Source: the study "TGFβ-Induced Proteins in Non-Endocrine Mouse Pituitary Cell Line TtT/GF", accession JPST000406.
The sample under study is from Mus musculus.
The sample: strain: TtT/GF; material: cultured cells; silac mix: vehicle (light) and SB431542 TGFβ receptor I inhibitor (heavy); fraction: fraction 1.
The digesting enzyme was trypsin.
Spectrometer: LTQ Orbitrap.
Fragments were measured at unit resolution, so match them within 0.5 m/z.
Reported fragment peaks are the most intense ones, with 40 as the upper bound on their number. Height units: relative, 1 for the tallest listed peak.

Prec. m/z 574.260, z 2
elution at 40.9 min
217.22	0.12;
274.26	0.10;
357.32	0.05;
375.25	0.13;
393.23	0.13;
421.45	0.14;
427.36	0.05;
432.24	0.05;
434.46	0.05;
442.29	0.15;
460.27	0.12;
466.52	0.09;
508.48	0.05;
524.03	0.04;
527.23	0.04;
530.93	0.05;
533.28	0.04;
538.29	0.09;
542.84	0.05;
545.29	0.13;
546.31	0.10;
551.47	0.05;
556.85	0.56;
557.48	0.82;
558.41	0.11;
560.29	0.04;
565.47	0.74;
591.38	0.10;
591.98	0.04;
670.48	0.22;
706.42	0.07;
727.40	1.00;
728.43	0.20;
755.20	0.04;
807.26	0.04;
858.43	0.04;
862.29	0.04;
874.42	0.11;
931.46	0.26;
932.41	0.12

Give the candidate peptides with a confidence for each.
{"TDGFGIDTC[Carbamidomethyl]R[Label:13C(6)]": "near certain"}

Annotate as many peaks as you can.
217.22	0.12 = b2;
274.26	0.10 = b3;
357.32	0.05 = n/a;
375.25	0.13 = n/a;
393.23	0.13 = a4;
421.45	0.14 = b4;
427.36	0.05 = n/a;
432.24	0.05 = n/a;
434.46	0.05 = n/a;
442.29	0.15 = y3;
460.27	0.12 = b5-H2O;
466.52	0.09 = y8 2+;
508.48	0.05 = n/a;
524.03	0.04 = y9 2+;
527.23	0.04 = n/a;
530.93	0.05 = n/a;
533.28	0.04 = n/a;
538.29	0.09 = n/a;
542.84	0.05 = n/a;
545.29	0.13 = n/a;
546.31	0.10 = n/a;
551.47	0.05 = n/a;
556.85	0.56 = n/a;
557.48	0.82 = y4;
558.41	0.11 = y4 M+1;
560.29	0.04 = n/a;
565.47	0.74 = precursor-H2O 2+;
591.38	0.10 = b6;
591.98	0.04 = n/a;
670.48	0.22 = y5;
706.42	0.07 = b7;
727.40	1.00 = y6;
728.43	0.20 = y6 M+1;
755.20	0.04 = n/a;
807.26	0.04 = b8;
858.43	0.04 = n/a;
862.29	0.04 = n/a;
874.42	0.11 = y7;
931.46	0.26 = y8;
932.41	0.12 = y8 M+1

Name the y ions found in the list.
y3, y4, y5, y6, y7, y8 and y9.

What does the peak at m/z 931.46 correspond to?
The peak at m/z 931.46 comes from y8, that is, the last 8 residues (GFGIDTCR), charge 1+.